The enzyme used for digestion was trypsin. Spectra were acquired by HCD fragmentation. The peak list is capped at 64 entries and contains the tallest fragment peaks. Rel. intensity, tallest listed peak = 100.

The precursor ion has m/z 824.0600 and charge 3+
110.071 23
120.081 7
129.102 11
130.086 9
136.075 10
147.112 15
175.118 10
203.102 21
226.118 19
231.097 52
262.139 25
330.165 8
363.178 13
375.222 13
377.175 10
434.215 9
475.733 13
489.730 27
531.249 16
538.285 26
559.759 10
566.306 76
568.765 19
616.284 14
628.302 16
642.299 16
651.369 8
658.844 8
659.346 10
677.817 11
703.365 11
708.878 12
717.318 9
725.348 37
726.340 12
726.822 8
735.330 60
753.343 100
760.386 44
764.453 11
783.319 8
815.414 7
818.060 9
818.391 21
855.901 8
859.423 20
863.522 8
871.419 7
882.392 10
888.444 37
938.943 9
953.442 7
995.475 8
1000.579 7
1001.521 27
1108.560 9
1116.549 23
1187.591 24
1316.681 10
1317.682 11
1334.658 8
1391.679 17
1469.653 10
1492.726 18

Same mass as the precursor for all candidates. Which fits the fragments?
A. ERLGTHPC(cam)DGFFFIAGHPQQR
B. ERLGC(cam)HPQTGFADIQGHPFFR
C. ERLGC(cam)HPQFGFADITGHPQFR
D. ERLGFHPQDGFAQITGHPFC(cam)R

Option B: ERLGC(cam)HPQTGFADIQGHPFFR.

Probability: 99%
Peak identities: 110.071 is immonium H, 120.081 is immonium F, 175.118 is y1, 226.118 is internal PQ, 363.178 is internal HPQ, 377.175 is b6^2+, 489.730 is b8^2+, 531.249 is b9-H2O^2+, 559.759 is b10-H2O^2+, 566.306 is y4, 568.765 is b10^2+, 616.284 is b5, 642.299 is b11^2+, 677.817 is b12^2+, 703.365 is y5, 725.348 is a6, 726.822 is b13-NH3^2+, 735.330 is b13^2+, 753.343 is b6, 760.386 is y6, 818.060 is prec-H2O^3+, 818.391 is prec-NH3^3+, 855.901 is b15^2+, 859.423 is y15^2+, 871.419 is y7-NH3, 888.444 is y7, 1001.521 is y8, 1116.549 is y9, 1187.591 is y10, 1334.658 is y11, 1391.679 is y12, 1469.653 is b13, 1492.726 is y13